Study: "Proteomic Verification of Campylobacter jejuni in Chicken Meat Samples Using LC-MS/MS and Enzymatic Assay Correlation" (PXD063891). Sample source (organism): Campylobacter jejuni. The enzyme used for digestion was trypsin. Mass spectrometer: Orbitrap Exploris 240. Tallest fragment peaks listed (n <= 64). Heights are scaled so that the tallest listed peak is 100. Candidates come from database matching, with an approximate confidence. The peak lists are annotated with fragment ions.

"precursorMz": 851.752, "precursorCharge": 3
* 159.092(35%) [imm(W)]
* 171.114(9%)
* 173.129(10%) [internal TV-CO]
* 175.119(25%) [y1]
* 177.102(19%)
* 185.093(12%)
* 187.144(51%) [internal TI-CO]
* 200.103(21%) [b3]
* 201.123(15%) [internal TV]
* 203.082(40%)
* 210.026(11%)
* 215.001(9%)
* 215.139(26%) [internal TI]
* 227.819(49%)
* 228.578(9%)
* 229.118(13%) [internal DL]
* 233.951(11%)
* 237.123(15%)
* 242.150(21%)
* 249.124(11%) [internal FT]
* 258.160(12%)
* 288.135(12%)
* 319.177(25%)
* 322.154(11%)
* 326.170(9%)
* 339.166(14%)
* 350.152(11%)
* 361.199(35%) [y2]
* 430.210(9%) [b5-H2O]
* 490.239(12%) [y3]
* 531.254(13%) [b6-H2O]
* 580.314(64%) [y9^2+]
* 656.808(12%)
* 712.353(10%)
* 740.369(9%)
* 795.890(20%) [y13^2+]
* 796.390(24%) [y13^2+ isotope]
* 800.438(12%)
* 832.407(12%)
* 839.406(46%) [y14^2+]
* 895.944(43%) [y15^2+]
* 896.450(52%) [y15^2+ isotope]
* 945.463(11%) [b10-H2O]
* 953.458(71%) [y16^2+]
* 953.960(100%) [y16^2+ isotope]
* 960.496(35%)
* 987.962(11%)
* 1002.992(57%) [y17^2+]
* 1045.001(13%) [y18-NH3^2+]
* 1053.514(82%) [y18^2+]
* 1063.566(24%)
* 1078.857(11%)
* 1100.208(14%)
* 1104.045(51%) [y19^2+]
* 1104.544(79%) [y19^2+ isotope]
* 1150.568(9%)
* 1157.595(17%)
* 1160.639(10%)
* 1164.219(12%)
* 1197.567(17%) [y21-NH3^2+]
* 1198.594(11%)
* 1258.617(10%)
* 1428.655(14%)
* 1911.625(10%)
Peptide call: AAGFTTVDLSGMQDGELRTIEWR
Assignment confidence: uncertain
Runners-up: AAGFTTVDLSGMQDGELRTLEWR (uncertain)
Measured neutral mass: 2552.234 Da